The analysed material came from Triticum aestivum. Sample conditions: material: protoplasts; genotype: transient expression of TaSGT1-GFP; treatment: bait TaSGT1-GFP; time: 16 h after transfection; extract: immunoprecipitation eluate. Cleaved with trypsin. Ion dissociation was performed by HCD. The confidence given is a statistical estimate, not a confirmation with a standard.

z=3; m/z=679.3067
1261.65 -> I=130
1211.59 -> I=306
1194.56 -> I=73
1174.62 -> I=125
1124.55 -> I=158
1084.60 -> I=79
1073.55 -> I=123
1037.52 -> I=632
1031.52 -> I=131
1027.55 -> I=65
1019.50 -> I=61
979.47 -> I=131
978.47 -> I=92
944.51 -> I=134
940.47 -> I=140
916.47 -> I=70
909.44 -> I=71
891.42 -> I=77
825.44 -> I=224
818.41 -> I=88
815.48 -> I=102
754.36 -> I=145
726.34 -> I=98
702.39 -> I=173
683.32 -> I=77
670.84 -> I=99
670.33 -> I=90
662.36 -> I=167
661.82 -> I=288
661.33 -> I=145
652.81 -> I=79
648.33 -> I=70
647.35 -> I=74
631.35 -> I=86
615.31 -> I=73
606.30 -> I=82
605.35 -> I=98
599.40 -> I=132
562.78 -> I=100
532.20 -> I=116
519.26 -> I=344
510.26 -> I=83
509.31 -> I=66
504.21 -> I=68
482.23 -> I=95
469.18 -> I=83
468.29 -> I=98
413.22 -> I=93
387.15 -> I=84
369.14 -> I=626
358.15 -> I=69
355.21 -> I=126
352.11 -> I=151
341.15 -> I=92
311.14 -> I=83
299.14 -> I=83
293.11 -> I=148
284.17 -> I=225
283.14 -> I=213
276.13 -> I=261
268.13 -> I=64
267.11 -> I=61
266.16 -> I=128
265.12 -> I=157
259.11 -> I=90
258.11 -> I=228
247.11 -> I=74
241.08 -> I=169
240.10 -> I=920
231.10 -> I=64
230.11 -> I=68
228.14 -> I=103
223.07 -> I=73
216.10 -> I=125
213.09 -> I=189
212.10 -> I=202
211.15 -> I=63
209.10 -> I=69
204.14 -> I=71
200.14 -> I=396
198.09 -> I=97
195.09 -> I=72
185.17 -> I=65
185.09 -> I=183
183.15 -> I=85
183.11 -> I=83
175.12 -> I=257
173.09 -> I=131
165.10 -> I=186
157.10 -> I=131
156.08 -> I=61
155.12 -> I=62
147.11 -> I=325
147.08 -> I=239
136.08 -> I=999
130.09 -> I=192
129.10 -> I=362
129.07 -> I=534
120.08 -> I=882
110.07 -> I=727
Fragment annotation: 147.11 (y1 +K); 284.17 (y2 +H); 355.21 (y3 +A); 468.29 (y4 +L); 605.35 (y5 +H); 825.44 (y7 +YG); 413.22 (y7²⁺); 940.47 (y8 +D); 1037.52 (y9 +P); 519.26 (y9²⁺); 1124.55 (y10 +S); 562.78 (y10²⁺); 1211.59 (y11 +S); 606.30 (y11²⁺); 670.33 (y12²⁺ +Q); 258.11 (b2 +EQ); 387.15 (b3 +E); 129.10 (y1-H2O); 130.09 (y1-NH3); 266.16 (y2-H2O); 1019.50 (y9-H2O); 510.26 (y9-H2O²⁺); 1194.56 (y11-NH3); 661.33 (y12-H2O²⁺); 661.82 (y12-NH3²⁺); 240.10 (b2-H2O); 369.14 (b3-H2O); 532.20 (b4-H2O); 230.11 (a2); 157.10 (internal SP-CO); 185.09 (internal SP); 198.09 (internal QS-H2O); 209.10 (internal AH); 213.09 (internal PD); 216.10 (internal QS); 265.12 (internal EY-CO); 276.13 (internal FQ); 283.14 (internal YF-CO); 293.11 (internal EY); 311.14 (internal YF); 358.15 (internal YGH); 683.32 (internal PDYGHL); 110.07 (immonium H); 120.08 (immonium F); 136.08 (immonium Y); 670.84 (y12²⁺ 13C)
Best candidate: EQEYFQSSPDYGHLAHK, probability 0.99
PTMs: none
Theoretical neutral mass: 2034.9072 Da
From protein: Dynamin-related protein 1C (LOC123095883, W5ERE6)
Location: 262-278
Species: Triticum aestivum